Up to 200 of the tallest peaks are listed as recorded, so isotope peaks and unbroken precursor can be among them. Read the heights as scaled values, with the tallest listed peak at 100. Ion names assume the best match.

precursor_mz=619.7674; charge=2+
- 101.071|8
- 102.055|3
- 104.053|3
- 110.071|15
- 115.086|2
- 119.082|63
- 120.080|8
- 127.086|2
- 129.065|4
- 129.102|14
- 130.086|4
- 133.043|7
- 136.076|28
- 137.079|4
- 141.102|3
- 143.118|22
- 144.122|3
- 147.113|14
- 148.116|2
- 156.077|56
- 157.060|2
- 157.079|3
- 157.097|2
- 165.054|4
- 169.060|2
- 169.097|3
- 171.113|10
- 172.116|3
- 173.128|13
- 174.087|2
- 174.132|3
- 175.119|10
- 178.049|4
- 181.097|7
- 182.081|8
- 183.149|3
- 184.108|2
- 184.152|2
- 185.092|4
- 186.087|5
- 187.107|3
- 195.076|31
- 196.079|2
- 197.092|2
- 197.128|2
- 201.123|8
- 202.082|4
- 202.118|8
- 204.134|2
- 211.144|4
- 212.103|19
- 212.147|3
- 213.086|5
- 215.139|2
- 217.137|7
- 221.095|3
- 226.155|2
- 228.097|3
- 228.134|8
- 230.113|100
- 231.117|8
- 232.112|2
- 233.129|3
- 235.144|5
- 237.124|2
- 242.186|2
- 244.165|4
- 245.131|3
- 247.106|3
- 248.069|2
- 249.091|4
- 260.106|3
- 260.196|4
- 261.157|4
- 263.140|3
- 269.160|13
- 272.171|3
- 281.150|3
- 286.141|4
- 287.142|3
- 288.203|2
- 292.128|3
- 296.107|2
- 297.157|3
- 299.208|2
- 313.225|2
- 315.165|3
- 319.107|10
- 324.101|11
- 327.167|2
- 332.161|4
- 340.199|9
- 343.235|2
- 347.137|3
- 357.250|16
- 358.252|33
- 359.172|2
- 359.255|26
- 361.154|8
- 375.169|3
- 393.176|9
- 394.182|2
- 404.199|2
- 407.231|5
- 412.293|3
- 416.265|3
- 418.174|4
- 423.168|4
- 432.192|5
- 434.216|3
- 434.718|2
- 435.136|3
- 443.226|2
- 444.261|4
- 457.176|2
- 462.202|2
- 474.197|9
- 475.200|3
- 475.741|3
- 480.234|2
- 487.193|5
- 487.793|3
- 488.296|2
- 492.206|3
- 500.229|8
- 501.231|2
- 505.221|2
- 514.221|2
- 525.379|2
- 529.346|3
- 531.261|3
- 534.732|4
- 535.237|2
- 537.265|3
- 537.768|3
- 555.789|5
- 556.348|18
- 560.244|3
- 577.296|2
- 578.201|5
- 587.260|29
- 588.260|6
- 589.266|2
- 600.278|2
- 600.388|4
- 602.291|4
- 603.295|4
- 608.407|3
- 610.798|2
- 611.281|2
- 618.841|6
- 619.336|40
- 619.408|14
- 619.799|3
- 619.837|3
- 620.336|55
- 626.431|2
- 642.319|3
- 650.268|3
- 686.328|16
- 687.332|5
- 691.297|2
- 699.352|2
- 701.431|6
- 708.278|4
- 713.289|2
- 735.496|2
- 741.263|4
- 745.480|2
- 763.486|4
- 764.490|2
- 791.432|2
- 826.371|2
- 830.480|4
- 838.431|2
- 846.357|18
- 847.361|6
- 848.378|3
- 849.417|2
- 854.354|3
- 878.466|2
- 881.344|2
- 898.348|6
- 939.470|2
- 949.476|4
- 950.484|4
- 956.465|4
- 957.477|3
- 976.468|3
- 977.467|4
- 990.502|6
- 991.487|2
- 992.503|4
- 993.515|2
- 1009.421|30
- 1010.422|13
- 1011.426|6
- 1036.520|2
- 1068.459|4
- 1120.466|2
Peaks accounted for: 101.071 [immonium Q], 110.071 [immonium H], 133.043 [immonium C(cam)], 136.076 [immonium Y], 137.079 [immonium Y iso1], 156.077 [y1], 157.079 [y1 iso1], 202.118 [a2], 212.103 [b2-H2O], 213.086 [b2-NH3], 230.113 [b2], 231.117 [b2 iso1], 269.160 [y2], 319.107 [internal SC[+57.0215]A], 340.199 [y3], 347.137 [internal C[+57.0215]VS], 375.169 [b3-H2O], 393.176 [b3], 394.182 [b3 iso1], 418.174 [internal VSC[+57.0215]A], 423.168 [internal YC[+57.0215]V], 432.192 [internal SC[+57.0215]AI], 500.229 [y4], 501.231 [y4 iso1], 560.244 [y9-H2O 2+], 587.260 [y5], 588.260 [y5 iso1], 589.266 [y5 iso2], 686.328 [y6], 687.332 [y6 iso1], 846.357 [y7], 847.361 [y7 iso1], 1009.421 [y8], 1010.422 [y8 iso1], 1011.426 [y8 iso2]
Proposed peptide: TQYC[+57.0215]VSC[+57.0215]AIH
Estimated probability: 0.99
PTMs: carbamidomethylation on C4 and carbamidomethylation on C7
Monoisotopic mass: 1237.5220 Da
Precursor error: -1.4 ppm
Observed mass: 1237.520 Da
Order taken from the database: T1-Q2

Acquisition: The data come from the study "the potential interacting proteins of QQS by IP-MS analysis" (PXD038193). Sampled organism(s): Arabidopsis thaliana. Recorded for this sample: material: anthers; time: flower stage 12-15; genotype: QQS overexpression (35S:QQS-GFP); extract: anti-GFP immunoprecipitation. enzyme=trypsin. Fragmentation was carried out by HCD, with LTQ as the instrument.